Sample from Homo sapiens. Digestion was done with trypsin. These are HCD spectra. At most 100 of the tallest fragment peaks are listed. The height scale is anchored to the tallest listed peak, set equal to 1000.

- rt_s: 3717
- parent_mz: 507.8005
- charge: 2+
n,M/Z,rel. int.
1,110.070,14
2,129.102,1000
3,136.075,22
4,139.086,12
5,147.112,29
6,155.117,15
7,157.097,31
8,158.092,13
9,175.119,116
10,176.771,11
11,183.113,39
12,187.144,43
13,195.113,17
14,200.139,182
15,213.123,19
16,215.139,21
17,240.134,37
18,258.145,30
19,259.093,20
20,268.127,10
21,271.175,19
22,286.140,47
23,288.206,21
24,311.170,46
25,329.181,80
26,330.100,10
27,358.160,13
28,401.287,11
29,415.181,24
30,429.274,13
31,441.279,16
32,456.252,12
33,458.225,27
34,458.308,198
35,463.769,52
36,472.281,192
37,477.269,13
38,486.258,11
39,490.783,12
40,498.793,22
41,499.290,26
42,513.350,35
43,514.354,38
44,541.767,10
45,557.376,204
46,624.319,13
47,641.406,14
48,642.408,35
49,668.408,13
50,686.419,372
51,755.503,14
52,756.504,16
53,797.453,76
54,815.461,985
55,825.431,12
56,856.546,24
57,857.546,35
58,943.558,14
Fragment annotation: 175.119 y1, 288.206 y2, 401.287 y3, 458.308 y4, 557.376 y5, 686.419 y6, 815.461 y7, 943.558 y8, 472.281 y8++, 200.139 b2, 329.181 b3, 458.225 b4, 158.092 y1-NH3, 271.175 y2-NH3, 441.279 y4-NH3, 668.408 y6-H2O, 797.453 y7-H2O, 463.769 y8-NH3++, 183.113 b2-NH3, 311.170 b3-H2O, 498.793 parent-H2O++, 499.290 parent-NH3++, 129.102 internal VG-CO, 157.097 internal VG, 240.134 internal KE-H2O, 258.145 internal KE, 259.093 internal EE, 268.127 internal EVG-H2O, 286.140 internal EVG, 358.160 internal EEV, 415.181 internal EEVG, 486.258 internal KEEV
Ranked matches:
  AKEEVGLLR, 0.99
Modified residues: none
Formula: C44H79N13O14
Theoretical neutral mass: 1013.5869 Da
Precursor error: -0.5 ppm
Intensity explained: 89%
Bond coverage: 8 of 8
Precursor neutral mass: 1013.586 Da
Residues the ladder does not order: none